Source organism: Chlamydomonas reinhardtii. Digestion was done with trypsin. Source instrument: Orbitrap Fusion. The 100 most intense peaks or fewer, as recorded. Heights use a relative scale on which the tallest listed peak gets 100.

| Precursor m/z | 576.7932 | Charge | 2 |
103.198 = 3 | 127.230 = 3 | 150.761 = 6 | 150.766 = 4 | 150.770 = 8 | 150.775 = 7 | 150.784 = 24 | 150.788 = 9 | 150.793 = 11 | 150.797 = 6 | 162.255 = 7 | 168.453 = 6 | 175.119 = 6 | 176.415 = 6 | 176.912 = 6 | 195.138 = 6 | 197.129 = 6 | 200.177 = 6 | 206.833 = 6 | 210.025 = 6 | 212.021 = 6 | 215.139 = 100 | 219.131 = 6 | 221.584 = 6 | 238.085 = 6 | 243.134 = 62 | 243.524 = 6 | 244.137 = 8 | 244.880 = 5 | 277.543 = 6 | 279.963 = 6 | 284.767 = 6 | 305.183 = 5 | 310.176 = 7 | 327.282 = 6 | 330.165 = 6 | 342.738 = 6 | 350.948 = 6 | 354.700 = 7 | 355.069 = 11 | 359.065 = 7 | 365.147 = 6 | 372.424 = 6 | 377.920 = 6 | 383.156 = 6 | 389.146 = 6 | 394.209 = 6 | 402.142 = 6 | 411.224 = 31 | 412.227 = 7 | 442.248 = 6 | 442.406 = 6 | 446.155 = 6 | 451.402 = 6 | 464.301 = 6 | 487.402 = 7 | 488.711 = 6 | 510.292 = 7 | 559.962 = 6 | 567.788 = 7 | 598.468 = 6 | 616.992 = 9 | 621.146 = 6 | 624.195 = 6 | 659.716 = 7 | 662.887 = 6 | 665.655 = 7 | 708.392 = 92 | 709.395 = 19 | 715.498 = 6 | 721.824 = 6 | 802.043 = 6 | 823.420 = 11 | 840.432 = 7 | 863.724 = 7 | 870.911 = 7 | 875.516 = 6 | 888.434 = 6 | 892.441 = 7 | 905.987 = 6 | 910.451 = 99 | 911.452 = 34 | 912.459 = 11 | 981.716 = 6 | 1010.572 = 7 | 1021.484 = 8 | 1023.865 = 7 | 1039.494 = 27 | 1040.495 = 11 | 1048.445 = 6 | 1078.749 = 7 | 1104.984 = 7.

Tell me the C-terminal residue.
K, lysine.

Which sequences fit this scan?
LESDPTVTYK 0.99

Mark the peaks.
215.139  a2
243.134  b2
244.137  b2 isotope
310.176  y2
330.165  b3
354.700  y6^2+
411.224  y3
412.227  y3 isotope
510.292  y4
567.788  prec-H2O^2+
708.392  y6
709.395  y6 isotope
823.420  y7
892.441  y8-H2O
910.451  y8
911.452  y8 isotope
912.459  y8 2nd isotope
1021.484  y9-H2O
1039.494  y9
1040.495  y9 isotope

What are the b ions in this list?
b2 and b3.